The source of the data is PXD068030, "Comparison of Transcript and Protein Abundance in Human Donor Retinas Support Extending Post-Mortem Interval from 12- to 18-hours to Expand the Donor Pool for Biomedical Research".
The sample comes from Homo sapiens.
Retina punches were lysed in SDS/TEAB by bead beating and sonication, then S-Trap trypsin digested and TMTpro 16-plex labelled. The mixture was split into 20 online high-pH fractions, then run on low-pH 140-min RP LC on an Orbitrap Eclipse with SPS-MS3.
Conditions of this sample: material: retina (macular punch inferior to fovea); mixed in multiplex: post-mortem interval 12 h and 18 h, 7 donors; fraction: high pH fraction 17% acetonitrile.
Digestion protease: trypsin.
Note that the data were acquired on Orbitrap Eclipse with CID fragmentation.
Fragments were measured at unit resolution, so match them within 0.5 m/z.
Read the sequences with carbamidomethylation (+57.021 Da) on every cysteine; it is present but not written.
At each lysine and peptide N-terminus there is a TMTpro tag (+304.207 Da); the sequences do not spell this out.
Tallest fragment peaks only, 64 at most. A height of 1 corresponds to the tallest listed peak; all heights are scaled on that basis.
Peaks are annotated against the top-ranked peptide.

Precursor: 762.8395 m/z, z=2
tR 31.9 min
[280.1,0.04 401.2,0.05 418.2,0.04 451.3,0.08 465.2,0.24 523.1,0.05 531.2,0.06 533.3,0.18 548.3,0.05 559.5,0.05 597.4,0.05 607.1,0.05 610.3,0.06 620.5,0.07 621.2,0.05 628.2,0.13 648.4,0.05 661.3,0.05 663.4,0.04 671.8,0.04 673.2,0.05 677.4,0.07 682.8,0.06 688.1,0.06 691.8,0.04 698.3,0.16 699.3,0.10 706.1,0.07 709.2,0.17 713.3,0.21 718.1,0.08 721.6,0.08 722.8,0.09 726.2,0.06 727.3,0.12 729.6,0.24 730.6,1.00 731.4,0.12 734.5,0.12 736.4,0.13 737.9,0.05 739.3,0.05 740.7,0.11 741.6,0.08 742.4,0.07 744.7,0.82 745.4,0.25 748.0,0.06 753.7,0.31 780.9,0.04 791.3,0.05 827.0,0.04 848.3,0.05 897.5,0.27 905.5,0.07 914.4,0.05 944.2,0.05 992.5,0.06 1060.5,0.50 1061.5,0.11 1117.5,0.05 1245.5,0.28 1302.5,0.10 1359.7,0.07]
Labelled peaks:
280.1,y3
465.2,y5
628.2,y6
791.3,y7
848.3,y8
905.5,y9
992.5,y10
533.3,b4
677.4,b6
734.5,b7
897.5,b8
1060.5,b9
1117.5,b10
1245.5,b11
1302.5,b12
1359.7,b13
610.3,y6-H2O
401.2,b2-H2O
753.7,prec-H2O²⁺
1061.5,b9 iso1
Peptide: GGGGSGGYYGQGGM[Oxidation] [99%]
Modified residues: oxidation on M14
Calculated mass: 1523.6635 Da
Mass error: +0.6 ppm
Matched intensity: 35%
Backbone bonds with an ion: 10 of 13
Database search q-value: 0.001
From protein: Heterogeneous nuclear ribonucleoprotein H3 (HNRNPH3, P31942)
Location: 324-337
Organism: Homo sapiens
Cleavage: one end was not made by the enzyme